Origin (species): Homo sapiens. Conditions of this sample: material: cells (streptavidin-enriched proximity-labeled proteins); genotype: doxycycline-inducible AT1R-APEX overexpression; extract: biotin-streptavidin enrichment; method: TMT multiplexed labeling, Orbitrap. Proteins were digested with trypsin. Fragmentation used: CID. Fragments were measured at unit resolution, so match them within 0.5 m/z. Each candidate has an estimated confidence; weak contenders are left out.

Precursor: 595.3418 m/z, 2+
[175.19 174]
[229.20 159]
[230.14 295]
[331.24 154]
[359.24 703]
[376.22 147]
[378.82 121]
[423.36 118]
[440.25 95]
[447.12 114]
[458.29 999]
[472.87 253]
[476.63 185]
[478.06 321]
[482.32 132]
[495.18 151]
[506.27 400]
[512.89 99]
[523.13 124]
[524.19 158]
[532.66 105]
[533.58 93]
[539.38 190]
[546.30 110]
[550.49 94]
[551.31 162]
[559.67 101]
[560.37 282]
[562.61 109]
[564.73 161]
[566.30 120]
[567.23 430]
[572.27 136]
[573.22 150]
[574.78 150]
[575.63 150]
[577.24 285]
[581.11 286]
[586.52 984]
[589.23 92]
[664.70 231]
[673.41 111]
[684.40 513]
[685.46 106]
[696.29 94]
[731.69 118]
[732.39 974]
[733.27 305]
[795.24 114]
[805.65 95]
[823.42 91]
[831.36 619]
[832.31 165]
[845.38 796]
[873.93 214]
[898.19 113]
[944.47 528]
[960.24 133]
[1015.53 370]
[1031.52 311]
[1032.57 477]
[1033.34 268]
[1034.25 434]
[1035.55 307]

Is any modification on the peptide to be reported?
Yes. The peptide carries the following: a TMT 6/10/11-plex tag on the N-terminus.

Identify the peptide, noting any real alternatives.
  [TMT6plex]-EFPELVAR: 99%

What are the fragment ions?
| m/z | ion |
|---|---|
| 175.19 | y1 +R |
| 458.29 | y4 +LVA |
| 684.40 | y6 +PE |
| 831.36 | y7 +F |
| 359.24 | b1 +[TMT6plex]-E |
| 506.27 | b2 +F |
| 732.39 | b4 +PE |
| 845.38 | b5 +L |
| 944.47 | b6 +V |
| 1015.53 | b7 +A |
| 331.24 | a1 |
| 586.52 | prec-H2O 2+ |
| 685.46 | y6 13C |
| 733.27 | b4 13C |
| 832.31 | y7 13C |

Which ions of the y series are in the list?
y1, y4, y6 and y7.